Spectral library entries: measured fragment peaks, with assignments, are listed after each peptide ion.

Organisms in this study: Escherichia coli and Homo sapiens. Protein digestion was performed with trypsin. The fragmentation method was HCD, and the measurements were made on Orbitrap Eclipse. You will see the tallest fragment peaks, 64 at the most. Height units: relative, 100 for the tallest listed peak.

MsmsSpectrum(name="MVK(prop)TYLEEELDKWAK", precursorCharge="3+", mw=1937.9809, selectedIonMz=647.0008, mz=[110.071, 120.081, 129.102, 130.086, 136.075, 140.107, 147.113, 157.133, 158.100, 159.092, 175.119, 181.543, 181.554, 183.149, 185.165, 199.180, 201.123, 203.121, 211.144, 215.139, 218.150, 226.119, 229.118, 230.077, 231.116, 237.123, 242.150, 243.134, 259.093, 265.118, 284.197, 286.176, 404.230, 415.237, 449.241, 532.325, 537.317, 565.281, 565.326, 609.743, 629.288, 712.360, 714.043, 760.435, 762.885, 845.939, 854.946, 855.449, 857.972, 874.473, 883.467, 889.478, 904.983, 907.498, 908.160, 951.536, 1018.521, 1031.593, 1032.595, 1070.060, 1147.566, 1260.654, 1423.715, 1524.761], intensity=[18, 58, 55, 14, 43, 82, 26, 28, 26, 16, 34, 12, 28, 33, 11, 14, 30, 100, 25, 12, 16, 22, 14, 17, 22, 15, 12, 15, 15, 16, 15, 18, 17, 29, 19, 22, 13, 11, 12, 13, 13, 13, 13, 16, 36, 12, 49, 68, 17, 16, 14, 22, 14, 14, 15, 25, 27, 15, 27, 17, 34, 20, 24, 11], annotation=["", "", "y1-H2O+", "y1-NH3+", "Imm-Y", "", "y1+", "", "", "Imm-W", "", "", "", "", "", "", "y2-NH3+", "a2+", "", "", "y2+", "", "", "", "b2+", "", "", "", "", "", "", "", "y3+", "b3+", "internal-K(prop)TY", "y4+", "", "y9-H2O++", "", "", "", "y11++", "", "y6+", "y12++", "y13-H2O++", "y13++", "y13++ 13C", "", "", "", "y7+", "", "", "", "", "y8+", "", "", "", "y9+", "y10+", "y11+", "y12+"])
Assignment confidence: 90%

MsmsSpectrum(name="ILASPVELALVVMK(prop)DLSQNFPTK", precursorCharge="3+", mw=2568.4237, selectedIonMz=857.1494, mz=[108.205, 109.098, 122.206, 122.735, 129.102, 136.076, 140.107, 147.113, 159.421, 169.578, 178.806, 181.548, 193.597, 199.180, 200.244, 212.957, 227.175, 246.610, 248.160, 260.533, 298.213, 304.753, 316.170, 345.213, 431.198, 447.768, 471.133, 504.490, 574.860, 586.796, 597.322, 598.764, 623.377, 628.333, 686.581, 710.411, 781.449, 821.415, 834.505, 837.262, 894.534, 934.498, 959.554, 1049.526, 1106.681, 1233.650, 1246.145, 1364.685, 1463.755, 1486.680], intensity=[5, 5, 6, 6, 7, 8, 26, 9, 6, 7, 6, 100, 8, 39, 7, 7, 31, 8, 10, 8, 16, 7, 9, 41, 14, 9, 54, 7, 8, 8, 11, 9, 13, 8, 7, 11, 14, 26, 9, 14, 14, 13, 9, 26, 16, 16, 10, 28, 14, 10], annotation=["", "", "", "", "y1-H2O+", "", "", "y1+", "", "", "", "", "", "a2+", "", "", "b2+", "", "y2+", "", "b3+", "", "internal-MK(prop)", "y3+", "internal-MK(prop)D", "", "", "", "", "", "", "", "internal-PVELAL", "", "", "b7+", "", "y7+", "", "", "b9+", "y8+", "", "y9+", "b11+", "y10+", "", "y11+", "y12+", ""])
Assignment confidence: 90%

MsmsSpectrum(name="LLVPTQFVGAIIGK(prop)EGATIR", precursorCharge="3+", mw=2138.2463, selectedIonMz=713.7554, mz=[110.071, 120.080, 129.102, 136.075, 140.107, 157.133, 159.091, 169.133, 171.113, 175.118, 181.544, 181.554, 183.149, 185.164, 197.128, 199.180, 200.139, 201.123, 211.143, 215.139, 227.102, 227.175, 228.134, 229.118, 242.149, 243.133, 283.143, 288.203, 294.181, 300.154, 309.155, 314.169, 326.243, 327.166, 355.234, 371.191, 389.251, 454.302, 462.267, 474.234, 488.284, 517.309, 533.305, 545.307, 573.302, 630.327, 646.351, 701.361, 799.465, 814.446, 830.473, 887.494, 908.013, 913.505, 927.529, 955.557, 972.023, 1000.578, 1026.595, 1040.615, 1113.660, 1139.675, 1241.718, 1340.792], intensity=[7, 28, 15, 17, 48, 8, 9, 9, 5, 24, 22, 26, 7, 11, 9, 35, 5, 7, 8, 7, 6, 53, 12, 5, 26, 9, 5, 5, 5, 7, 7, 6, 9, 14, 11, 8, 8, 5, 6, 12, 6, 48, 7, 5, 16, 6, 45, 18, 7, 20, 20, 100, 8, 7, 14, 7, 5, 42, 28, 6, 10, 8, 22, 6], annotation=["", "Imm-F", "", "", "", "", "", "internal-VP-CO", "internal-IG", "y1+", "", "", "", "", "internal-VP", "a2+", "", "", "", "internal-TI", "", "b2+", "internal-VGA", "", "internal-GK(prop)", "", "", "y2+", "", "", "internal-PTQ-H2O", "internal-K(prop)E", "b3+", "internal-PTQ", "internal-IGK(prop)", "internal-GK(prop)E", "y3+", "", "", "internal-PTQF", "", "y5+", "", "", "internal-PTQFV", "internal-PTQFVG", "y6+", "", "b7+", "", "y7+", "y8+", "", "", "", "b9+", "", "y9+", "b10+", "", "y10+", "b11+", "y12+", "y13+"])
Assignment confidence: 90%